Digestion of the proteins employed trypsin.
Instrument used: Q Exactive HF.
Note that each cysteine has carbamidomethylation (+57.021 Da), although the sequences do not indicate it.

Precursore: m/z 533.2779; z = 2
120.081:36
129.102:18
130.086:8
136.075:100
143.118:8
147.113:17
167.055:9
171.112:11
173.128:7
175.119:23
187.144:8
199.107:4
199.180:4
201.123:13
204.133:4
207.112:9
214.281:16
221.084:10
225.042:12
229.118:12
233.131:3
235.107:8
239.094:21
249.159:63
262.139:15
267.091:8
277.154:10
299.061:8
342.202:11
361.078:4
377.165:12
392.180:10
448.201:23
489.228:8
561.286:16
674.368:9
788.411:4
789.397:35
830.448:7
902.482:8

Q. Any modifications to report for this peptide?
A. Affirmative: deamidation on N7.

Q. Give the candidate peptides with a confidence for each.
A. YLDLIAN[Deamidated]DK
Confidence: 0.99

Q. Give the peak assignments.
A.
147.113	y1
262.139	y2
377.165	y3
448.201	y4
561.286	y5
674.368	y6
789.397	y7
902.482	y8
277.154	b2
392.180	b3
129.102	y1-H2O
130.086	y1-NH3
249.159	a2
201.123	int(LD-CO)
229.118	int(LD)
342.202	int(LDL)
136.075	Y immonium

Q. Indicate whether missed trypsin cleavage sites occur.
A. No, none.